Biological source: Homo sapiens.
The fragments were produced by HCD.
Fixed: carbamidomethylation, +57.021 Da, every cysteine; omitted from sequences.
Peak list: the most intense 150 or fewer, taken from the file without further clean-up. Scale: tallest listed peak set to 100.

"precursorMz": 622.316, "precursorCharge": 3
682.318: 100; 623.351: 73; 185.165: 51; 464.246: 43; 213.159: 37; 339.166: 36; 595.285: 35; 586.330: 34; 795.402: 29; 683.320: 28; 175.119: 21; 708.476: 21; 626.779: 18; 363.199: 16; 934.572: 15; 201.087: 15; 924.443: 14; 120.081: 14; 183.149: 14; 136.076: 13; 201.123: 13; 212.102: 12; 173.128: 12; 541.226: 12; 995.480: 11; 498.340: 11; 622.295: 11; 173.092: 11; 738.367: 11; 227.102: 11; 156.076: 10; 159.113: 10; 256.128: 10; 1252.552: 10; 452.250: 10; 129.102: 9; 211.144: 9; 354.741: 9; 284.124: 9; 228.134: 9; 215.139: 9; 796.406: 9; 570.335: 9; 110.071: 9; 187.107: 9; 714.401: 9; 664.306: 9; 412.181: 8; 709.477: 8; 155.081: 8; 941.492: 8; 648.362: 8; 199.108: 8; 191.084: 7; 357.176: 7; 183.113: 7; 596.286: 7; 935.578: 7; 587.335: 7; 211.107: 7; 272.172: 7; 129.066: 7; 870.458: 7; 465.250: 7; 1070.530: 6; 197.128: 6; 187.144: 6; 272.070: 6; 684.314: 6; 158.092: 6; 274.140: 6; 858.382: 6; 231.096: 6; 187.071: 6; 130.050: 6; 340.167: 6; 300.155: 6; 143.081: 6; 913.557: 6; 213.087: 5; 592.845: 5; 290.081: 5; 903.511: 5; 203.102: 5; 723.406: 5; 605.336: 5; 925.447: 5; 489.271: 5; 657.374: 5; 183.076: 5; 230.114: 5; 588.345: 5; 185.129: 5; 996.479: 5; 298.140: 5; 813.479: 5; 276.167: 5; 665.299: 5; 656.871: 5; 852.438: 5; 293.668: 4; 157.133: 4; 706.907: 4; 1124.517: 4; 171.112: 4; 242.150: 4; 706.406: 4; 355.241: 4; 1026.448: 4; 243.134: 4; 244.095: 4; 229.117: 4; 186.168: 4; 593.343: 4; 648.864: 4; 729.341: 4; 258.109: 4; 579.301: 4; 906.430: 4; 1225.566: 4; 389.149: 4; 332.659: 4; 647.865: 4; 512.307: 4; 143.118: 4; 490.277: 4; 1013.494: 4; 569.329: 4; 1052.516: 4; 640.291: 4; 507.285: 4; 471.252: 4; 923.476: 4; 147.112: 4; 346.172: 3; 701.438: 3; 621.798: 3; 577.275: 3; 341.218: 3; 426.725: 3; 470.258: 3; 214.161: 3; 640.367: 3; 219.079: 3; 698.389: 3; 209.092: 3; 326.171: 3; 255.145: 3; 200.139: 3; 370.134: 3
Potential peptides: {"LVLGEGATEAEISMTSTR": "99%"}
Modifications: none | Formula: C77H133N21O30S | Intensity explained: 40% | Backbone bonds with an ion: 14 of 17 | Organism: Homo sapiens | Residues whose order the peaks leave open: L1-V2, L3-E5
Fragment assignments:
m/z 158.092: y1-NH3+
m/z 175.119: y1+
m/z 185.165: a2+
m/z 186.168: a2+ 13C
m/z 212.102: int. GAT-H2O
m/z 213.159: b2+
m/z 214.161: b2+ 13C
m/z 230.114: int. GAT
m/z 258.109: int. EGA
m/z 276.167: y2+
m/z 300.155: int. LGE
m/z 332.659: y6-H2O++
m/z 346.172: y3-NH3+
m/z 357.176: int. LGEG
m/z 363.199: y3+
m/z 464.246: y4+
m/z 465.250: y4+ 13C
m/z 512.307: b5+
m/z 569.329: b6+
m/z 577.275: y5-H2O+
m/z 595.285: y5+
m/z 596.286: y5+ 13C
m/z 640.291: y12-NH3++
m/z 640.367: b7+
m/z 664.306: y6-H2O+
m/z 682.318: y6+
m/z 683.320: y6+ 13C
m/z 723.406: b8-H2O+
m/z 795.402: y7+
m/z 796.406: y7+ 13C
m/z 852.438: b9-H2O+
m/z 870.458: b9+
m/z 906.430: y8-H2O+
m/z 923.476: b10-H2O+
m/z 924.443: y8+
m/z 925.447: y8+ 13C
m/z 941.492: b10+
m/z 995.480: y9+
m/z 996.479: y9+ 13C
m/z 1052.516: b11-H2O+
m/z 1070.530: b11+
m/z 1124.517: y10+
m/z 1225.566: y11+